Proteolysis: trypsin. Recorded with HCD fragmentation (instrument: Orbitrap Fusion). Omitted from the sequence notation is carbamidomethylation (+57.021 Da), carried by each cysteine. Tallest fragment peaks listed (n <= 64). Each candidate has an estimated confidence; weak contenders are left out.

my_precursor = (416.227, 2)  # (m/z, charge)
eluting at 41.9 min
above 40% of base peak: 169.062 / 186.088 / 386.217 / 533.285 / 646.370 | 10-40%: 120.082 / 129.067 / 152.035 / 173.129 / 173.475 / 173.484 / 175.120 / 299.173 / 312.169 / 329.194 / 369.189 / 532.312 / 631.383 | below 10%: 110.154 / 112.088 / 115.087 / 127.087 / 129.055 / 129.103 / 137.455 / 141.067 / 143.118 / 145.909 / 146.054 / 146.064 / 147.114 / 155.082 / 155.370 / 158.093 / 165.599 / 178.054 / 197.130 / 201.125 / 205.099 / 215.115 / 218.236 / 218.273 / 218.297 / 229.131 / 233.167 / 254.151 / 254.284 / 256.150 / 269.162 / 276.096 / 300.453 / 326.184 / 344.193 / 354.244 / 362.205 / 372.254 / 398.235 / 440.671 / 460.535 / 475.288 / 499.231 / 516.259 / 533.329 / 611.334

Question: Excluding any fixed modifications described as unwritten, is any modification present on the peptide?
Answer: Negative.

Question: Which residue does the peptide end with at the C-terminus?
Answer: Arginine (R)

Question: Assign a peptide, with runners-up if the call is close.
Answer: GQLFGPGR
Assignment confidence: 99%
Alternatives: -

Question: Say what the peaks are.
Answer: 112.09 Imm-R-NH3, 120.08 Imm-F, 127.09 internal-GP-CO, 155.08 internal-GP, 158.09 a2, 169.06 b2-NH3, 175.12 y1, 186.09 b2, 205.10 internal-FG, 215.12 y2-NH3, 299.17 b3, 312.17 y3-NH3, 329.19 y3, 369.19 y4-NH3, 386.22 y4, 516.26 y5-NH3, 533.29 y5, 646.37 y6

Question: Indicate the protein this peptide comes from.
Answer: Formate dehydrogenase, alpha subunit, selenocysteine-containing (fdnG-2, Q728X0), residues 822 to 829.